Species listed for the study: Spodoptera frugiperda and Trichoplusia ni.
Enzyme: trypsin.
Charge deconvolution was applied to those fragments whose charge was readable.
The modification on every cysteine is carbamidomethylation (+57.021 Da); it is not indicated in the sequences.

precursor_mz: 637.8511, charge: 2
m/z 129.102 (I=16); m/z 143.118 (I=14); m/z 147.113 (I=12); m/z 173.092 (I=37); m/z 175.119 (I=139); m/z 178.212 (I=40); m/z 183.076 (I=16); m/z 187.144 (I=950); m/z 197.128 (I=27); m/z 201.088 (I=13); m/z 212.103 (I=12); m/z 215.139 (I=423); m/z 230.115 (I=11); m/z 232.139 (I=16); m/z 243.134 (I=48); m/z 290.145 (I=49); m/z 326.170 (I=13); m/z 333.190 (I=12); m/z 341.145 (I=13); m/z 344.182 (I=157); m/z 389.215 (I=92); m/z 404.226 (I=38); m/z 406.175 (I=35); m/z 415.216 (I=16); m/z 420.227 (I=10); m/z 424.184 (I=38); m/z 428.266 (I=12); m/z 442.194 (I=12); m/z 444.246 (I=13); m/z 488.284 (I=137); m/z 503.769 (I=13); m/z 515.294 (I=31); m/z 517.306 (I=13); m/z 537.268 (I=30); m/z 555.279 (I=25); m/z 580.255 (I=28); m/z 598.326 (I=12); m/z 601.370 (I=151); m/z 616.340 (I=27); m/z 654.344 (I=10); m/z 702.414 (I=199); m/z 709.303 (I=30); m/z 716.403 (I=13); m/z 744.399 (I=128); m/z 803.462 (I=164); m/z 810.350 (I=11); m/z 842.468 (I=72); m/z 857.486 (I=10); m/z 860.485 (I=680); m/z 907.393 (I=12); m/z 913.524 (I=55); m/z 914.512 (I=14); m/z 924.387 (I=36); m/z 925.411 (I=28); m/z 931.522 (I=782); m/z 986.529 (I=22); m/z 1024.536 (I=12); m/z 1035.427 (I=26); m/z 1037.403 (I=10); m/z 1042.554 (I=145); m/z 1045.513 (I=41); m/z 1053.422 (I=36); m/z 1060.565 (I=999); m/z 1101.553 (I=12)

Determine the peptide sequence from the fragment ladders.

Precursor m/z 637.8511, charge 2+, neutral mass 1273.688 Da.

y series, read from the C-terminus, beginning at water plus a proton (19.018):
y1 175.119: +156.101 = R
y2 290.145: +115.026 = D
y3 389.215: +99.070 = V
y4 488.284: +99.069 = V
y5 601.370: +113.086 = L/I
y6 702.414: +101.044 = T
y7 803.462: +101.048 = T
y8 860.485: +57.023 = G
y9 931.522: +71.037 = A
y10 1060.565: +129.043 = E
End of the y ladder to MH+: 214.13 = a gap that fits L/I + T (order open)

b series (read from the N-terminus; start 1.007, a proton):
b2 215.139: +214.132 = a gap that fits L/I + T (order open)
b3 344.182: +129.043 = E
b4 415.216: +71.034 = A

So far the sequence reads {214.132}EAGTTLVVDR, with masses in place of the unread parts. Any L could be I.

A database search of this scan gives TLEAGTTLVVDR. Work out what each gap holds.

TL weighs 214.132, for the gap of 214.132.
The whole peptide comes to 1273.688 Da, against 1273.688 measured.

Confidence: confident
Fragment annotation: 1060.565: y10, 187.144: a2, 931.522: y9, 860.485: y8, 215.139: b2, 702.414: y6, 803.462: y7, 344.182: b3, 601.370: y5, 1042.554: y10-H2O, 175.119: y1, 488.284: y4, 389.215: y3, 842.468: y8-H2O, 290.145: y2, 243.134: internal LE, 173.092: internal EA-CO, 197.128: b2-H2O, 555.279: b6-H2O, 183.076: internal EA-H2O, 415.216: b4, 326.170: b3-H2O, 201.088: internal EA, 212.103: internal AGT-H2O, 230.115: internal AGT